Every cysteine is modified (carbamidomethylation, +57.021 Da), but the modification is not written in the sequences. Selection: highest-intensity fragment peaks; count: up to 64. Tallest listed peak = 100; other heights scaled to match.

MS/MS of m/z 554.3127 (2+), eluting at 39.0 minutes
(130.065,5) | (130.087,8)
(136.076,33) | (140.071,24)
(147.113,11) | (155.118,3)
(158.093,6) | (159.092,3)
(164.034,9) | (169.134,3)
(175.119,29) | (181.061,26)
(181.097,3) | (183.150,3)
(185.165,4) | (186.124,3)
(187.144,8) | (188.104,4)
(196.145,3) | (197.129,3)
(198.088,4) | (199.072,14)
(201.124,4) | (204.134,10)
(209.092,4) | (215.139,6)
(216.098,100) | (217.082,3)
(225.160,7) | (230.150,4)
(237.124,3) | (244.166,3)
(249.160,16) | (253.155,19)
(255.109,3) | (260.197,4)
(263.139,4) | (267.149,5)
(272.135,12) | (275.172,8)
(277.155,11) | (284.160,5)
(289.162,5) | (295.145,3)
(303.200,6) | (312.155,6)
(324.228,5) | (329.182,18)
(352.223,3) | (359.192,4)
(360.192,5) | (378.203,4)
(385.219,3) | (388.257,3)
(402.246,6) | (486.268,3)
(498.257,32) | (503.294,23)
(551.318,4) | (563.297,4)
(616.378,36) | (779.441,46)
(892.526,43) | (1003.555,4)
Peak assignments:
ion	m/z
imm Y	136.076
y1-NH3	158.093
y1	175.119
int(LT-CO)	187.144
a2	188.104
int(LT-H2O)	197.129
b2-H2O	198.088
b2-NH3	199.072
int(LT)	215.139
b2	216.098
int(IY-CO)	249.160
y2-NH3	272.135
int(IY)	277.155
y2	289.162
b3-NH3	312.155
b3	329.182
int(YLT-H2O)	360.192
int(YLT)	378.203
y3-NH3	385.219
y3	402.246
y4-NH3	486.268
y4	503.294
y5	616.378
y6	779.441
y7	892.526
y8-NH3	1003.555
Call: SQIYLTLNR
Match confidence: 99%
Other candidates: -
Chemical formula: C49H82N14O15
Calculated mass: 1106.6084 Da
Precursor mass error: +2.2 ppm
Species: Equus caballus
Order not fixed by the main ion series: S1-Q2

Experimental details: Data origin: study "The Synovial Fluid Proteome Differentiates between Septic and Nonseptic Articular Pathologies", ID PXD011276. Sampled organism(s): Equus caballus. Conditions of this sample: material: synovial fluid; health: osteochondrosis; extract: ProteoMiner low-abundance protein enrichment, on-bead tryptic digest. The protease used was trypsin. Tandem mass spectra were obtained on Q Exactive.